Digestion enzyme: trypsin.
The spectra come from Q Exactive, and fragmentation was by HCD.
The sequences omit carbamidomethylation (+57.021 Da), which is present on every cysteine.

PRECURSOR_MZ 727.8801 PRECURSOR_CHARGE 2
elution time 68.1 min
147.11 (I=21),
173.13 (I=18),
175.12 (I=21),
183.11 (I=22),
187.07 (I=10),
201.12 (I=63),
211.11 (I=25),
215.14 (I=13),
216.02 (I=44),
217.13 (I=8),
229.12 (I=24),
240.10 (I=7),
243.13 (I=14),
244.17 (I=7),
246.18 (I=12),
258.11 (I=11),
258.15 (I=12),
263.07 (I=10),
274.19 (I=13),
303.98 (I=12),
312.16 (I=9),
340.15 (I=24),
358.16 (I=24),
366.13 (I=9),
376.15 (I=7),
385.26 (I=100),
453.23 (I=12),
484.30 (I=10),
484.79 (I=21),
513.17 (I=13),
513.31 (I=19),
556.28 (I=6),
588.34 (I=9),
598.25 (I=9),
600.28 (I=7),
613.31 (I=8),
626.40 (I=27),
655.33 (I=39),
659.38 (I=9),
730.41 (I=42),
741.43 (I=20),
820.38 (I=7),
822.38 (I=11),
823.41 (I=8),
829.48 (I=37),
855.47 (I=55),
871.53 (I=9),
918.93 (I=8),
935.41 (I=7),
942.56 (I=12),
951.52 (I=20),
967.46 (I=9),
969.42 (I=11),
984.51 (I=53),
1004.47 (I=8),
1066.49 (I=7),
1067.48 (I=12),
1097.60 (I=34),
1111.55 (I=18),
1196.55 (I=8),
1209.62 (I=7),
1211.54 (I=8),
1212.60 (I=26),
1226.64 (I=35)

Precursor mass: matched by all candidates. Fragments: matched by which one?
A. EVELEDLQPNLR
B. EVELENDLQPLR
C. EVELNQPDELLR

Option B.

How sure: 99%
Labelled peaks: y3 385.26; a2 201.12; y7 855.47; y8 984.51; y10 1226.64; y9 1097.60; y5 626.40; b2-H2O 211.11; b2 229.12; b3 358.16; b3-H2O 340.15; y1 175.12; y6 741.43; y4 513.31; int EL 243.13; int EL-CO 215.14; b4-H2O 453.23; y10-NH3 1209.62
Probably mixed in: YSDM[+15.9949]IVAAIQAEK, charge 2, m/z 727.86; its peaks: y1 147.11; b3 366.13; b4 513.17; y5 588.34; y6 659.38; y7 730.41; y8 829.48; y9 942.56